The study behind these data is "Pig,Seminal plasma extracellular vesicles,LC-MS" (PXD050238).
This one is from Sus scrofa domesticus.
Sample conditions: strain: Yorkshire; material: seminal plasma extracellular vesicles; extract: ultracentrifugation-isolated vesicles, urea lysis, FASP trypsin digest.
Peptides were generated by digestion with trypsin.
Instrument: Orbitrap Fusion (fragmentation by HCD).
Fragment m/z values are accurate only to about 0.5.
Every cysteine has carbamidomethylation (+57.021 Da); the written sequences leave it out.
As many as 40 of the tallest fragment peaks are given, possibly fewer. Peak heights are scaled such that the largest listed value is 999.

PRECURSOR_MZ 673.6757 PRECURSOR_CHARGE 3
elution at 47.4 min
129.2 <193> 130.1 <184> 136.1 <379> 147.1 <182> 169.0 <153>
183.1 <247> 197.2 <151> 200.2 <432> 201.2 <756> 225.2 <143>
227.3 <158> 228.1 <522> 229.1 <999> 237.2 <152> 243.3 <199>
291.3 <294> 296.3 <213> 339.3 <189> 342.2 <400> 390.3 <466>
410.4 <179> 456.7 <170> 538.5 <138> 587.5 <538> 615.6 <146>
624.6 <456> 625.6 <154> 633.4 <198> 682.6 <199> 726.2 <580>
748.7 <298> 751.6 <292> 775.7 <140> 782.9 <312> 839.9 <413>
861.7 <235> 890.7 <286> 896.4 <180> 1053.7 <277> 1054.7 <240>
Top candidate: VELNISCDNLLDKDVGSK, 99%
Modifications: only the fixed ones | Bond coverage: 10 of 17 | Order not fixed by the main ion series: V1-E2, C7-L10, L11-D12, K13-D14, G16-S17
Labelled peaks: [(129.2, "y1-H2O"), (147.1, "y1"), (201.2, "a2"), (229.1, "b2"), (291.3, "y3"), (342.2, "b3"), (390.3, "y4"), (615.6, "y6-H2O"), (633.4, "y6"), (682.6, "y12 2+"), (726.2, "y13 2+"), (782.9, "y14 2+"), (839.9, "y15 2+"), (861.7, "y8"), (896.4, "y16 2+")]